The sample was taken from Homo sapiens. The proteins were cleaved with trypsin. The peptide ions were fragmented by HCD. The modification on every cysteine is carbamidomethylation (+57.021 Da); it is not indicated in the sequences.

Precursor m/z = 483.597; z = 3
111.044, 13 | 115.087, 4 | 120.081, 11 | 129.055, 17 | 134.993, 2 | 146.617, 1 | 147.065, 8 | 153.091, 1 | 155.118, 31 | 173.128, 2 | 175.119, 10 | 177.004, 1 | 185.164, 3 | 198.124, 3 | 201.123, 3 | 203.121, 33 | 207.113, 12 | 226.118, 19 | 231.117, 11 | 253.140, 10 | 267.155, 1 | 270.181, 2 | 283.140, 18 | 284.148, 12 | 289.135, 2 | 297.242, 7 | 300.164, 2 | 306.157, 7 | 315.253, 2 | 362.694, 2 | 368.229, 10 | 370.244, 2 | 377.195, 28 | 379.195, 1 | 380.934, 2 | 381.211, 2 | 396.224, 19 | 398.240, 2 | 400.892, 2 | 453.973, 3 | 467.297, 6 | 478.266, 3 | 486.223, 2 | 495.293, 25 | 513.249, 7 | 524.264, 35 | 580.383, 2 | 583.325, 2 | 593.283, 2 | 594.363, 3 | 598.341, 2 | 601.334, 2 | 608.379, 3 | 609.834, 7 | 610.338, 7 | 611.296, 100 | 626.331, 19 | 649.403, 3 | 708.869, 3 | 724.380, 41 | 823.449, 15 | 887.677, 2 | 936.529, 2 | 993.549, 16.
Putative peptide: VMPQGLVISFAMR
Est. probability: 99%
Mods: none
Calculated monoisotopic mass: 1447.7680 Da
Backbone bonds with an ion: 10 of 12
Organism: Homo sapiens
Neutral mass: 1447.769 Da
Order not fixed by the main ion series: V1-M2, P3-Q4
Peak identities: imm(F) (120.081), int IS-CO (173.128), y1 (175.119), int PQ-CO (198.124), int IS (201.123), a2 (203.121), int PQ (226.118), b2 (231.117), int GLV (270.181), int PQG (283.140), y2-NH3 (289.135), y2 (306.157), y6²⁺ (362.694), y3 (377.195), int PQGL (396.224), int QGLV (398.240), int PQGLV (495.293), b5 (513.249), y4 (524.264), y5-H2O (593.283), int PQGLVI (608.379), y11²⁺ (609.834), y11²⁺ isotope (610.338), y5 (611.296), b6 (626.331), y6 (724.380), y7 (823.449), y8 (936.529), y9 (993.549)